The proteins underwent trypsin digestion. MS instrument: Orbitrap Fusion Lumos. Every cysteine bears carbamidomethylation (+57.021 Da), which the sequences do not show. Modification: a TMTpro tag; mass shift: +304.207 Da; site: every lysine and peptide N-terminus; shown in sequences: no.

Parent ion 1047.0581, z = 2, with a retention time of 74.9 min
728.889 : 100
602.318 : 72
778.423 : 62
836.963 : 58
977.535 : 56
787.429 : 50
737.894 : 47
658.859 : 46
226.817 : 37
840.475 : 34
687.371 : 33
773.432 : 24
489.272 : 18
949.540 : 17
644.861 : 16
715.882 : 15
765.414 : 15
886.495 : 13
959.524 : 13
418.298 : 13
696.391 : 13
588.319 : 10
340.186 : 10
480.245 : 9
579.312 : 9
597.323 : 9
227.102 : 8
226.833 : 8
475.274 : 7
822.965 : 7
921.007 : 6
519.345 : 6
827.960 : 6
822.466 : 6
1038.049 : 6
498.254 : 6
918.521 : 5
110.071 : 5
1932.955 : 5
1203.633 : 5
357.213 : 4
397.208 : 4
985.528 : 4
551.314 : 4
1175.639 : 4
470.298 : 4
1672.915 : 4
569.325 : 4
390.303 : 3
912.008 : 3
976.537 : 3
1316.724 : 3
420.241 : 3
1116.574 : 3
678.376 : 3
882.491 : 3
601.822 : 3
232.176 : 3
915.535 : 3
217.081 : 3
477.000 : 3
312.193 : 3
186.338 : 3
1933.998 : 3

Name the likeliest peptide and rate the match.
ITSFSHPEIGTVVVSES
Chance of being right: 99%

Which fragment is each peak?
110.07  immonium H
217.08  y2-18
227.10  internal PE
340.19  internal PEI
357.21  internal GTVV
390.30  a1
397.21  internal PEIG
418.30  b1
498.25  internal PEIGT
519.35  b2
597.32  internal PEIGTV
602.32  b8^2
658.86  b9^2
687.37  b10^2
728.89  b11-18^2
737.89  b11^2
778.42  b12-18^2
787.43  b12^2
822.47  b5-18
827.96  b13-18^2
836.96  b13^2
840.48  b5
886.50  b14^2
921.01  b15-18^2
949.54  a6
959.52  b6-18
977.54  b6
985.53  b16-18^2
1038.05  parent-18^2
1116.57  y11
1175.64  a8
1203.63  b8
1316.72  b9
1672.92  b13

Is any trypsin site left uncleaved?
Missed cleavages: none.

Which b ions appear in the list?
b1, b2, b5, b6, b8, b9, b10, b11, b12, b13 and b14.